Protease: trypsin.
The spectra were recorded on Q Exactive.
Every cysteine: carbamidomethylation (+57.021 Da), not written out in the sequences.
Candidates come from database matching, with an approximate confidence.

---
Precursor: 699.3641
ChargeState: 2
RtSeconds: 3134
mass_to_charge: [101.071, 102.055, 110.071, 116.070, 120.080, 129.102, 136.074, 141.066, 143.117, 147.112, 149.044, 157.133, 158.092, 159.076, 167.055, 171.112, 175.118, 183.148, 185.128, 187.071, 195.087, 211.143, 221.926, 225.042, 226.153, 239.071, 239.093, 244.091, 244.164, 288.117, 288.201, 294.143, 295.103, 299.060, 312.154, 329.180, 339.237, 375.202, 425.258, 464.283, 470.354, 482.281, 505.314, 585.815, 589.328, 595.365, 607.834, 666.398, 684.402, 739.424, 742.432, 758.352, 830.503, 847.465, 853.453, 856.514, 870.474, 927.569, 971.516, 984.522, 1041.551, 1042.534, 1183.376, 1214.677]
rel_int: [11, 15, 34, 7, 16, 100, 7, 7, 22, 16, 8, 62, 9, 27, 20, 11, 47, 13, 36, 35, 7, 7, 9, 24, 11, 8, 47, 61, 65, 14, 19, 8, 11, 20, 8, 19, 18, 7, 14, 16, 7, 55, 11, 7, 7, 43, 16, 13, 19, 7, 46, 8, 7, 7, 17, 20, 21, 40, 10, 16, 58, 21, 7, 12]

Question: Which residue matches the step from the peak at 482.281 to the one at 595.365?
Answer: Delta = 113.084; match: leucine or isoleucine (L/I) (residue mass 113.084).

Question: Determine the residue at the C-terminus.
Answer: R (arginine).

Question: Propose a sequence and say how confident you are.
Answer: GEGLGNQFLGHIR
Conf.: confident

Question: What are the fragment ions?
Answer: y1 = 175.118, y2 = 288.201, y3 = 425.258, y4 = 482.281, y5 = 595.365, y6 = 742.432, y8 = 984.522, y9 = 1041.551, b2 = 187.071, b3 = 244.091, y1-NH3 = 158.092, a2 = 159.076, immonium Q = 101.071, immonium E = 102.055, immonium H = 110.071, immonium F = 120.080

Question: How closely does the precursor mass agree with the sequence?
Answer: Using the theoretical m/z of 699.3678, one obtains an error of -5.4 ppm.

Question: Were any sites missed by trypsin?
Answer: Zero missed sites.

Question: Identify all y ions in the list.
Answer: y1, y2, y3, y4, y5, y6, y8 and y9.

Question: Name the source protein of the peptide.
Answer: Ribosome-binding ATPase YchF (ychF, A0A0K2G823), residues 83 to 95.